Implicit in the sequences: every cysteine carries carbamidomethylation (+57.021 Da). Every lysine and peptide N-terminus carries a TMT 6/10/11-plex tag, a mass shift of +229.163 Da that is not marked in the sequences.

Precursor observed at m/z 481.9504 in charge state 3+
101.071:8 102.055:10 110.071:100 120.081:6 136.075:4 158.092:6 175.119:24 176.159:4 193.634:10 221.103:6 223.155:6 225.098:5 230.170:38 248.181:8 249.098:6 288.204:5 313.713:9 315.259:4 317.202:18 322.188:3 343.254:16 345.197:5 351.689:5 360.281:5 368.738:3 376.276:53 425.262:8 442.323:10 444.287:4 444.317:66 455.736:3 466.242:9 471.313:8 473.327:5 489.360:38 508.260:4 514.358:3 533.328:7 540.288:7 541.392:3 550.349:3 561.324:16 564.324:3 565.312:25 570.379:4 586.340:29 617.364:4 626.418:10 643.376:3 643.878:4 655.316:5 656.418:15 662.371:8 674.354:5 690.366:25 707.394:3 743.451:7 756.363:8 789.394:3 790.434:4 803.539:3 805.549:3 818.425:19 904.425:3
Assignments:
110.071,imm. H
376.276,y1
230.170,whole tag
489.360,y2
690.366,b4
818.425,b5
317.202,b1
561.324,b3
102.055,imm. E
626.418,y3
313.713,y3++
101.071,imm. Q
662.371,a4
533.328,a3
120.081,imm. F
790.434,a5
564.324,y7++
Shortlist:
* SPFEQHIK	secure
Theoretical neutral mass: 1442.8287 Da | Share of listed intensity explained: 49% | Cleavages seen: 6 of 7 | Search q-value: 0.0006 | Protein: Protein FAM3C (Fam3c, Q810F4) | Precursor neutral mass: 1442.829 Da | Order not shown by the fragments: P2-F3

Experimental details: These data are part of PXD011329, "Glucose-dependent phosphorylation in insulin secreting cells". In terms of species, the sample is from Rattus norvegicus. Sample details: strain: INS-1E; material: cell lysate; medium: Krebs-Ringer bicarbonate HEPES buffer; multiplexed conditions: high glucose 16.7 mM and low glucose 2.5 mM at 5, 30 and 60 min. Digestion: trypsin. MS/MS acquired on LTQ Orbitrap Elite.